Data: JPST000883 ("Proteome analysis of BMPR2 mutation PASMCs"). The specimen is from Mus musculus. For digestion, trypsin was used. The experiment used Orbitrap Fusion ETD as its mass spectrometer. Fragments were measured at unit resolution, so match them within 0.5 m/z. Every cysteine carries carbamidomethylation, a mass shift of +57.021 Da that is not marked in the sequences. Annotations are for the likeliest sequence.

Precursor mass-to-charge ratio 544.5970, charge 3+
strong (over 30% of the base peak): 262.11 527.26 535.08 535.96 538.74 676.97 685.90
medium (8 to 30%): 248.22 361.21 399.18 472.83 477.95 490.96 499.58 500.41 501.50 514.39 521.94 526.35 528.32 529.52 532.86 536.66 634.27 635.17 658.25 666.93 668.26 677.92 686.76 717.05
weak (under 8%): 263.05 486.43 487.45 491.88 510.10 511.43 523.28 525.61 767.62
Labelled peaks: 262.11 is y2, 490.96 is b9-H2O²⁺, 634.27 is y6, 635.17 is y6 iso1, 666.93 is y12²⁺, 676.97 is b13-H2O²⁺, 685.90 is b13²⁺
Likeliest peptide: EAVQKFTGHGAEDSR
Probability: 90%
Modifications: none; Error: -0.5 ppm; Intensity explained: 40%; Backbone bonds with an ion: 3 of 14; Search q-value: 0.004; Stretches of unproven order: E1-V3, Q4-H9, G10-D13, S14-R15